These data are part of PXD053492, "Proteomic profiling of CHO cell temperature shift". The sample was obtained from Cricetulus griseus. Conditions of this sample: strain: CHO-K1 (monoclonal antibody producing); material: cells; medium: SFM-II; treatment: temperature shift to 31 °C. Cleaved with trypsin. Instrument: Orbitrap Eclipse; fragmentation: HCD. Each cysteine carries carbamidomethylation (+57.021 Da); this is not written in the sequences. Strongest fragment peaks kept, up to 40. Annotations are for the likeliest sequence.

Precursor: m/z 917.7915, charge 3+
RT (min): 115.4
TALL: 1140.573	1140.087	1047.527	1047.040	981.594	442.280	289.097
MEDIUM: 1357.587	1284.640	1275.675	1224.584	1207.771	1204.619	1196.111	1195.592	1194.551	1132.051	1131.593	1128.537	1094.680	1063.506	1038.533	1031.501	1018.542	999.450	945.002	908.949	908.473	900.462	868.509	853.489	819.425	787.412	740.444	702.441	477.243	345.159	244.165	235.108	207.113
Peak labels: {"442.280": "y4", "740.444": "y7", "868.509": "y8", "981.594": "y9", "1094.680": "y10", "1207.771": "y11", "945.002": "y17++", "1018.542": "y18++", "1047.040": "y19++", "1140.087": "y20++", "345.159": "b3", "1063.506": "b18++", "1038.533": "y19-NH3++", "1131.593": "y20-NH3++", "1195.592": "y21-NH3++", "289.097": "internal CQ"}
Rank 1: AICQWGFDDEANHLLLQNALPAVR
Match confidence: 0.99
Alternative assignments: -
Modifications: only the fixed ones | Chemical formula: C122H187N35O36S | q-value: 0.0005 | Measured neutral mass: 2750.353 Da | Stretches of unproven order: A1-C3, D8-H13, A19-L20, P21-R24